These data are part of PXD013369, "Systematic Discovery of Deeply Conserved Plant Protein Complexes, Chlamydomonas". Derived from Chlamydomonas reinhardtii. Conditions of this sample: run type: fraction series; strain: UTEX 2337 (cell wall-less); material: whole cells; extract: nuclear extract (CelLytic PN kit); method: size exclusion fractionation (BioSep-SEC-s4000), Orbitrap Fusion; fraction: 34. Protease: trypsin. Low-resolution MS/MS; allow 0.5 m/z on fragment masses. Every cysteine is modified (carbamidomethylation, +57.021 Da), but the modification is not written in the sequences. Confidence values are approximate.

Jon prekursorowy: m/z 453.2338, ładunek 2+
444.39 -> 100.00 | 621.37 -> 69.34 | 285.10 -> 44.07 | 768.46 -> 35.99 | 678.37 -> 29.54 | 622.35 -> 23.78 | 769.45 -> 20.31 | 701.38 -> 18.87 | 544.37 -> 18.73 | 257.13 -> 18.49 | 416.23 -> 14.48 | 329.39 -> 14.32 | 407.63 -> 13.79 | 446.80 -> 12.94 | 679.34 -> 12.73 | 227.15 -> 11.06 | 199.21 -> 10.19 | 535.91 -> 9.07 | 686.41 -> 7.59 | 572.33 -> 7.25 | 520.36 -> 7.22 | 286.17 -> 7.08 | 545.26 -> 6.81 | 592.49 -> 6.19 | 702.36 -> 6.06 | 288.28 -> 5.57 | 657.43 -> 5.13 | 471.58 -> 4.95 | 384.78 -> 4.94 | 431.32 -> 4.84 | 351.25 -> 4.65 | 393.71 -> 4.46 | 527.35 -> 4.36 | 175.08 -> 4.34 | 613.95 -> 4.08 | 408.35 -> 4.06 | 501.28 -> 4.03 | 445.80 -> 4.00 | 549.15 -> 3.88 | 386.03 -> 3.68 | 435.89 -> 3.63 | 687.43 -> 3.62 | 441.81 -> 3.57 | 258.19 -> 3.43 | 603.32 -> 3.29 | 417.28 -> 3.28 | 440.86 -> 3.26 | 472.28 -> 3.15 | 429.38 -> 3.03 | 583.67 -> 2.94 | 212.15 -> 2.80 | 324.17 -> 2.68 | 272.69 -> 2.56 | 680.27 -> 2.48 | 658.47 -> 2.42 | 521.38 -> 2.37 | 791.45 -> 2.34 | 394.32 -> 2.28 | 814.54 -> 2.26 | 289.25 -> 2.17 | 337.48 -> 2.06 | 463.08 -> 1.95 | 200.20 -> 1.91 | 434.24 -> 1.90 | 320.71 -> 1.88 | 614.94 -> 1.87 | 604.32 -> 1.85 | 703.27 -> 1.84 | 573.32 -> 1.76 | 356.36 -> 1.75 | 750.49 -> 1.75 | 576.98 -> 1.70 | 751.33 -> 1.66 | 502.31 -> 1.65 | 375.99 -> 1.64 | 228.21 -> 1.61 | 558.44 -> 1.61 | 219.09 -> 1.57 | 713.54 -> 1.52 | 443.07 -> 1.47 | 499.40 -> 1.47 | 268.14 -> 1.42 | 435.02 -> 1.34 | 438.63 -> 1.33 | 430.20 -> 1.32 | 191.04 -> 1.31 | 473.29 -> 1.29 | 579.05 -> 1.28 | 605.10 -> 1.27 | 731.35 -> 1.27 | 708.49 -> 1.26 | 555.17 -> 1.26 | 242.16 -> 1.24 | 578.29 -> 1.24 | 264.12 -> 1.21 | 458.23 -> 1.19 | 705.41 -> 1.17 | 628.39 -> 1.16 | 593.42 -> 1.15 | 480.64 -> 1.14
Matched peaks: 444.39 is precursor-H2O(2+), 621.37 is y(5), 285.10 is b(2), 768.46 is y(6), 622.35 is y(5) 13C, 769.45 is y(6) 13C, 257.13 is a(2), 572.33 is a(5), 520.36 is y(4), 288.28 is y(2)-H2O, 175.08 is y(1), 603.32 is y(5)-H2O, 521.38 is y(4) 13C
ID: HFTLTMR (prob. 98%)
Elemental formula: C40H64N12O10S
Precursor error: -6.5 ppm
Cleavages seen: 4 of 6
From protein: Uncharacterized protein (CHLRE_08g368800v5, A0A2K3DH42)
Residues the ladder does not order: L4-M6